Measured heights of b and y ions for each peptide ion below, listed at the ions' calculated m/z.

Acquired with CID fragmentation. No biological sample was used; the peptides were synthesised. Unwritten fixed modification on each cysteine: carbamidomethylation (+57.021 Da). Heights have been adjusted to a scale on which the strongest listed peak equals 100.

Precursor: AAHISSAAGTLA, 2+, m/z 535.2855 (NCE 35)
203.139 15 y(2)
280.140 2 b(3)
284.148 1 b(6)^2
304.187 2 y(3)
355.185 1 b(8)^2
361.208 7 y(4)
383.696 1 b(9)^2
393.224 3 b(4)
432.245 7 y(5)
434.220 25 b(10)^2
464.248 6 y(10)^2
480.257 3 b(5)
490.762 100 b(11)^2
499.767 4 y(11)^2
503.282 4 y(6)
567.289 2 b(6)
590.314 2 y(7)
638.326 9 b(7)
677.346 3 y(8)
709.363 17 b(8)
766.384 7 b(9)
790.430 1 y(9)
867.432 60 b(10)
927.489 1 y(10)
980.516 1 b(11)
998.527 1 y(11)

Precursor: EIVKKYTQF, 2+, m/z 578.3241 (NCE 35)
166.086 2 y(1)
243.134 33 b(2)
294.145 14 y(2)
342.202 8 b(3)
343.679 4 y(5)^2
381.231 1 b(6)^2
395.193 12 y(3)
407.727 14 y(6)^2
431.755 5 b(7)^2
457.261 100 y(7)^2
495.785 80 b(8)^2
513.803 55 y(8)^2
558.256 9 y(4)
598.392 9 b(5)
686.351 67 y(5)
761.456 17 b(6)
814.446 75 y(6)
862.503 20 b(7)
913.514 75 y(7)
990.562 5 b(8)
1026.598 1 y(8)

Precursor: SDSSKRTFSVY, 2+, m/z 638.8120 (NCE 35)
182.081 1 y(1)
203.066 4 b(2)
253.116 1 b(5)^2
281.150 5 y(2)
290.098 2 b(3)
331.167 1 b(6)^2
368.182 2 y(3)
377.130 2 b(4)
381.691 2 b(7)^2
450.751 2 y(7)^2
455.225 8 b(8)^2
494.267 5 y(8)^2
498.741 10 b(9)^2
505.225 3 b(5)
515.250 2 y(4)
537.783 100 y(9)^2
548.275 75 b(10)^2
595.296 5 y(10)^2
616.298 6 y(5)
661.326 6 b(6)
762.374 6 b(7)
772.399 14 y(6)
900.494 5 y(7)
909.442 18 b(8)
987.526 4 y(8)
996.474 4 b(9)
1074.558 3 y(9)
1095.543 7 b(10)
1189.585 1 y(10)

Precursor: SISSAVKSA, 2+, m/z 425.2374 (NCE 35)
177.087 7 y(2)
201.123 38 b(2)
238.147 1 y(5)^2
281.663 1 y(6)^2
288.155 7 b(3)
305.182 10 y(3)
325.179 6 y(7)^2
337.198 1 b(7)^2
375.187 2 b(4)
380.714 3 b(8)^2
381.721 2 y(8)^2
404.250 16 y(4)
446.225 6 b(5)
475.287 8 y(5)
545.293 7 b(6)
562.320 12 y(6)
649.352 100 y(7)
673.388 7 b(7)
760.420 4 b(8)
762.436 1 y(8)

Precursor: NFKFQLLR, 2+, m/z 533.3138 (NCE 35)
175.119 6 y(1)
262.119 8 b(2)
265.176 1 y(4)^2
269.145 1 b(4)^2
288.203 5 y(2)
333.174 1 b(5)^2
338.711 2 y(5)^2
389.716 1 b(6)^2
390.214 3 b(3)
401.287 8 y(3)
402.758 47 y(6)^2
446.258 1 b(7)^2
476.292 18 y(7)^2
529.346 1 y(4)
537.282 2 b(4)
665.341 2 b(5)
676.414 100 y(5)
778.425 2 b(6)
804.509 36 y(6)
891.509 4 b(7)
951.577 1 y(7)

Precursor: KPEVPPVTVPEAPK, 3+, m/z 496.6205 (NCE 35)
147.113 1 y(1)
226.155 1 b(2)
244.166 1 y(2)
271.153 17 y(5)^2
276.163 5 b(5)^2
315.203 2 y(3)
320.687 7 y(6)^2
324.689 21 b(6)^2
355.198 1 b(3)
371.211 13 y(7)^2
374.224 26 b(7)^2
424.747 19 b(8)^2
444.245 1 y(4)
454.266 15 b(4)
469.271 2 y(9)^2
474.282 46 b(9)^2
517.798 3 y(10)^2
541.298 100 y(5)
551.319 7 b(5)
567.332 1 y(11)^2
587.329 1 b(11)^2
622.848 2 b(12)^2
631.853 1 y(12)^2
640.366 11 y(6)
648.372 1 b(6)
671.374 3 b(13)^2
680.380 1 y(13)^2
741.414 33 y(7)
747.440 13 b(7)
840.483 2 y(8)
848.488 6 b(8)
937.535 1 y(9)
947.556 5 b(9)
1034.588 1 y(10)

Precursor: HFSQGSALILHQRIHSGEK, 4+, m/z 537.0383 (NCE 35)
167.092 1 y(3)^2
186.427 2 y(5)^3
224.122 1 y(6)^3
250.616 4 b(4)^2
276.155 3 y(2)
276.156 3 y(7)^3
279.127 3 b(5)^2
279.138 3 y(5)^2
285.135 15 b(2)
322.643 5 b(6)^2
333.177 3 y(3)
335.680 3 y(6)^2
358.162 5 b(7)^2
364.528 7 y(9)^3
372.167 5 b(3)
402.223 8 y(10)^3
413.730 3 y(7)^2
414.704 13 b(8)^2
420.209 7 y(4)
439.918 23 y(11)^3
440.567 23 b(12)^3
471.246 10 b(9)^2
477.612 55 y(12)^3
477.759 55 y(8)^2
492.600 6 b(13)^3
500.225 7 b(4)
501.291 23 y(13)^3
527.788 83 b(10)^2
546.289 25 y(9)^2
549.309 2 y(15)^3
557.247 11 b(5)
557.268 11 y(5)
575.981 5 b(15)^3
591.995 3 y(16)^3
596.317 6 b(11)^2
602.831 47 y(10)^2
604.992 6 b(16)^3
621.006 27 y(17)^3
644.279 13 b(6)
659.373 100 y(11)^2
660.346 24 b(12)^2
667.013 37 b(18)^3
670.029 20 y(18)^3
715.316 56 b(7)
738.397 1 b(13)^2
751.434 27 y(13)^2
794.939 9 b(14)^2
794.950 9 y(14)^2
823.460 21 y(15)^2
826.453 1 y(7)
828.400 20 b(8)
863.468 1 b(15)^2
887.490 3 y(16)^2
941.484 6 b(9)
954.512 1 y(8)
1000.016 1 b(18)^2
1004.540 1 y(18)^2
1054.568 2 b(10)

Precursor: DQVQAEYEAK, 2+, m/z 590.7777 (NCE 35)
218.150 6 y(2)
244.093 67 b(2)
343.161 35 b(3)
347.193 8 y(3)
355.671 1 y(6)^2
419.701 1 y(7)^2
469.235 6 y(8)^2
471.220 16 b(4)
510.256 24 y(4)
533.264 2 y(9)^2
542.257 14 b(5)
639.298 24 y(5)
671.299 14 b(6)
710.336 63 y(6)
834.363 7 b(7)
838.394 100 y(7)
937.463 91 y(8)
963.405 10 b(8)
1034.443 8 b(9)

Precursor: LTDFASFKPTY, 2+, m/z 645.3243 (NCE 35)
182.081 1 y(1)
215.139 8 b(2)
283.129 7 y(2)
328.176 1 y(5)^2
330.166 16 b(3)
380.182 79 y(3)
407.211 1 y(7)^2
455.737 1 b(8)^2
477.234 16 b(4)
480.745 1 y(8)^2
504.263 2 b(9)^2
508.277 56 y(4)
538.258 3 y(9)^2
548.271 46 b(5)
554.787 7 b(10)^2
588.782 4 y(10)^2
635.304 13 b(6)
655.345 29 y(5)
742.377 100 y(6)
782.372 43 b(7)
813.414 64 y(7)
910.467 65 b(8)
960.483 21 y(8)
1007.520 4 b(9)
1075.510 43 y(9)
1108.567 31 b(10)
1176.557 4 y(10)

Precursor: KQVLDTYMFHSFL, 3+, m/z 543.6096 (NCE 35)
235.160 1 b(4)^2
252.134 1 y(4)^2
257.161 1 b(2)
279.170 1 y(2)
292.674 1 b(5)^2
325.668 1 y(5)^2
343.198 1 b(6)^2
356.229 1 b(3)
366.202 1 y(3)
391.189 8 y(6)^2
424.729 5 b(7)^2
469.313 1 b(4)
472.720 5 y(7)^2
503.261 2 y(4)
523.244 3 y(8)^2
563.784 1 b(9)^2
580.758 1 y(9)^2
584.340 2 b(5)
632.313 4 b(10)^2
637.300 1 y(10)^2
650.330 16 y(5)
675.829 3 b(11)^2
685.388 8 b(6)
749.363 100 b(12)^2
750.863 3 y(12)^2
781.370 17 y(6)
848.451 8 b(7)
944.433 1 y(7)
979.492 1 b(8)
1045.481 1 y(8)
1160.508 1 y(9)

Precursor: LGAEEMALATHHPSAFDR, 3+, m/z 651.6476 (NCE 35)
219.111 1 y(3)^2
242.150 6 b(3)
290.146 1 y(2)
298.145 1 y(5)^2
346.672 15 y(6)^2
371.193 6 b(4)
415.201 8 y(7)^2
437.214 3 y(3)
483.731 11 y(8)^2
500.235 7 b(5)
508.251 4 y(4)
534.255 22 y(9)^2
569.773 52 y(10)^2
595.283 64 y(5)
626.315 63 y(11)^2
631.276 35 b(6)
631.303 35 b(12)^2
661.834 46 y(12)^2
692.336 50 y(6)
702.313 16 b(7)
723.346 2 b(14)^2
727.354 92 y(13)^2
758.864 7 b(15)^2
791.875 100 y(14)^2
815.397 8 b(8)
829.395 19 y(7)
832.398 2 b(16)^2
856.396 63 y(15)^2
886.434 7 b(9)
889.912 82 b(17)^2
891.915 55 y(16)^2
920.426 86 y(17)^2
966.454 4 y(8)
987.482 4 b(10)
1067.502 3 y(9)
1124.541 3 b(11)
1138.539 3 y(10)
1251.623 1 y(11)
1261.599 6 b(12)